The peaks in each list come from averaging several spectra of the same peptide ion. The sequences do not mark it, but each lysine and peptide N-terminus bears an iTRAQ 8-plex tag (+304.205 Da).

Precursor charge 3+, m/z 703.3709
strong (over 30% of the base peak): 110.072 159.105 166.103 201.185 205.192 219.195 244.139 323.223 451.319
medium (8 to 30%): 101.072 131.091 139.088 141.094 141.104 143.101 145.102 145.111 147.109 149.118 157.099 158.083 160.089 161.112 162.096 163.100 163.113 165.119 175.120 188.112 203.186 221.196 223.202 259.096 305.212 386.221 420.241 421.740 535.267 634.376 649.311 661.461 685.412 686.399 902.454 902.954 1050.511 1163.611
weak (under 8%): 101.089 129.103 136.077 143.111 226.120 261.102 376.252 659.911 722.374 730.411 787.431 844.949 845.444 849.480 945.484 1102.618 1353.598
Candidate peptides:
1) N[+0.9840]DNPQAASRPWDK | probable, 90%
Modified residues: deamidation on N1
Molecular formula: C77[13C]14H142N26[15N]2O29
Theoretical neutral mass: 2107.0908 Da
Matched intensity: 13%
Protein: 3-oxoacyl-[acyl-carrier-protein] synthase 2 (fabF, P0AAI5)
Assignments:
451.319 → y1
420.241 → b1
305.212 → cleaved tag
535.267 → b2
649.311 → b3
101.072 → imm Q
845.444 → y12(2+)+i
849.480 → y4
787.431 → y11(2+)
945.484 → b6
730.411 → y10(2+)
844.949 → y12(2+)

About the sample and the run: Species: Escherichia coli. Fragmentation by HCD.